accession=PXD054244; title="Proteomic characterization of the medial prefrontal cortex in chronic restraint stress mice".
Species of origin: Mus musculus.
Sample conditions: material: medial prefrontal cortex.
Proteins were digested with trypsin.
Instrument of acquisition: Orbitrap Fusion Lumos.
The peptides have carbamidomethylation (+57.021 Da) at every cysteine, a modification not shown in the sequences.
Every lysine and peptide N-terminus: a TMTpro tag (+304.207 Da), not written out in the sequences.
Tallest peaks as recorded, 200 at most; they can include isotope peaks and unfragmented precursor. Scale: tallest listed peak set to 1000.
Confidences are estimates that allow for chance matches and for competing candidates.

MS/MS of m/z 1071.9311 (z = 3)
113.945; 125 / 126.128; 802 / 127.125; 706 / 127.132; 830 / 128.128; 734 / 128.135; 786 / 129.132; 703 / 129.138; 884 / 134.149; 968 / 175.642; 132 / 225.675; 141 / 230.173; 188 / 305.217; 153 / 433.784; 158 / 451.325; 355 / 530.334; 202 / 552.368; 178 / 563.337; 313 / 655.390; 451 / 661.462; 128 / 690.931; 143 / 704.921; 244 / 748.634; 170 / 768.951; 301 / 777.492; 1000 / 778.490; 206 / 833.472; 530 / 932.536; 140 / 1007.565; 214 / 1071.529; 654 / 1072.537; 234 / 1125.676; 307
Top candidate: KETSAPSVQEPTLTETEPQTK, probability 0.99
Elemental formula: C121[13C]21H236N28[15N]6O48; Mass error: +3.6 ppm; Matched intensity: 84%; Cleavages seen: 11 of 20; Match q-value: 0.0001; Observed mass: 3212.771 Da; Residues whose order the peaks leave open: K1-E2, T3-A5, P6-S7, P11-T12, L13-E15, T16-E17, P18-Q19
Fragment matches:
  126.128 reporter
  127.125 reporter
  127.132 reporter
  128.128 reporter
  128.135 reporter
  129.132 reporter
  129.138 reporter
  134.149 reporter
  305.217 tag ion
  433.784 b2++
  451.325 y1
  552.368 y2
  563.337 b5++
  655.390 b7++
  704.921 b8++
  768.951 b9++
  777.492 y4
  778.490 y4 M+1
  833.472 b10++
  932.536 b12++
  1007.565 y6
  1125.676 b5